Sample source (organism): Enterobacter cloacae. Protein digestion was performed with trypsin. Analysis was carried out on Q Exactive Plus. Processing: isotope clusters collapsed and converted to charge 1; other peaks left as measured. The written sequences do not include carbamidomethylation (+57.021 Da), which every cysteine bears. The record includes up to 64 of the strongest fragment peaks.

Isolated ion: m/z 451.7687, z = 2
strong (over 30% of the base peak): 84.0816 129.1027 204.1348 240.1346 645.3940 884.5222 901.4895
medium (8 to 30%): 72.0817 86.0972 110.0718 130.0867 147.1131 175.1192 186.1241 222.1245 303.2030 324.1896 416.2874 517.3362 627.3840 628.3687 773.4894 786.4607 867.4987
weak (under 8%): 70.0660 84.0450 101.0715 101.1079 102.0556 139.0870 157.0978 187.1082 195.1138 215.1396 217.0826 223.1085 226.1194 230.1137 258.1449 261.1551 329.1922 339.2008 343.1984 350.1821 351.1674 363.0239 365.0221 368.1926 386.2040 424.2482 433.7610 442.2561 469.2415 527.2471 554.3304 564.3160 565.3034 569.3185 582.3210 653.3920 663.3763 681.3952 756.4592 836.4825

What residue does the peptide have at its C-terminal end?
K, that is, lysine.

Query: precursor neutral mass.
Using (m/z − 1.00728) × 2, the mass is 901.523 Da.

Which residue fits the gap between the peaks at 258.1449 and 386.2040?
The residue mass of glutamine (Q) is 128.0586, which matches the gap of 128.0591.

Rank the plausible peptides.
EKQTLVGK (almost certain)

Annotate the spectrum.
y1 +K (147.1131), y2 +G (204.1348), y3 +V (303.2030), y4 +L (416.2874), y5 +T (517.3362), y6 +Q (645.3940), y7 +K (773.4894), b2 +EK (258.1449), b3 +Q (386.2040), y1-18 (129.1027), y1-17 (130.0867), y2-18 (186.1241), y2-17 (187.1082), y6-18 (627.3840), y6-17 (628.3687), y7-17 (756.4592), b2-18 (240.1346), b3-18 (368.1926), b4-18 (469.2415), b5-18 (582.3210), b6-18 (681.3952), a1 (102.0556), int(VG) (157.0978), int(TL) (215.1396), int(QT) (230.1137), int(QTL) (343.1984), V immonium (72.0817), E-18 immonium (84.0450), K-17 immonium (84.0816), L/I immonium (86.0972), Q immonium (101.0715), K immonium (101.1079)